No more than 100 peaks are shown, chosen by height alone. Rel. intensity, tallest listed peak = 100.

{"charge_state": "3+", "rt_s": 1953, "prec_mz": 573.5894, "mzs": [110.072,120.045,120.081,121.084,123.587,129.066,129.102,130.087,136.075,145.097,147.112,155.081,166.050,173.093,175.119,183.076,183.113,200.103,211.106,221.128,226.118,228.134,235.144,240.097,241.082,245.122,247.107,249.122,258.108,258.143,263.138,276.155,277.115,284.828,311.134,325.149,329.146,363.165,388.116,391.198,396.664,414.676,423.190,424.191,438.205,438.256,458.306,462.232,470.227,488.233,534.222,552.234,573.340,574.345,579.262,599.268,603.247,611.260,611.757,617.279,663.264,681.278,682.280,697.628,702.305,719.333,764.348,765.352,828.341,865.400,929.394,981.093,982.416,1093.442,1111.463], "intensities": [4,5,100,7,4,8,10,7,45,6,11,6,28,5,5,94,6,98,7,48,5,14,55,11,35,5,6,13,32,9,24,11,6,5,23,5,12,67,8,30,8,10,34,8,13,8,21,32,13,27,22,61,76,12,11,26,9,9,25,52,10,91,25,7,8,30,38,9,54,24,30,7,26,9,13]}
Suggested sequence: AQYVQEATFEEM[Oxidation]EK
Confidence: 99%
Formula: C74H111N17O28S; Precursor mass error: -2.4 ppm; Protein: Afamin (AFM, P43652); Location: 52-65; Taxon: Homo sapiens; Measured neutral mass: 1717.746 Da; Order taken from the database: A1-Q2, Q5-E6
Peak labels: {"120.081": "immonium F", "200.103": "b2", "183.076": "b2-NH3", "681.278": "y5", "363.165": "b3", "552.234": "y4", "235.144": "internal YV-CO", "828.341": "y6", "617.279": "y5-CH4SO", "221.128": "internal TF-CO", "136.075": "immonium Y", "764.348": "y6-CH4SO", "423.190": "y3", "258.108": "internal QE", "462.232": "b4", "929.394": "y7", "391.198": "internal QYV", "719.333": "b6", "488.233": "y4-CH4SO", "982.416": "y8-H2O", "682.280": "y5 iso1", "263.138": "internal YV", "311.134": "internal QEA-H2O", "534.222": "y4-H2O", "228.134": "internal VQ", "249.122": "internal TF", "1111.463": "y9-H2O", "329.146": "internal QEA", "276.155": "y2", "147.112": "y1", "240.097": "internal QE-H2O", "129.102": "y1-H2O", "663.264": "y5-H2O", "414.676": "y6++", "258.143": "y2-H2O", "765.352": "y6-CH4SO iso1", "424.191": "y3 iso1", "702.305": "b6-NH3", "130.087": "y1-NH3", "121.084": "immonium F iso1", "145.097": "internal AT-CO", "155.081": "internal AT-H2O", "173.093": "internal AT"}

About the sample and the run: organism=Homo sapiens. Fragmentation used: HCD.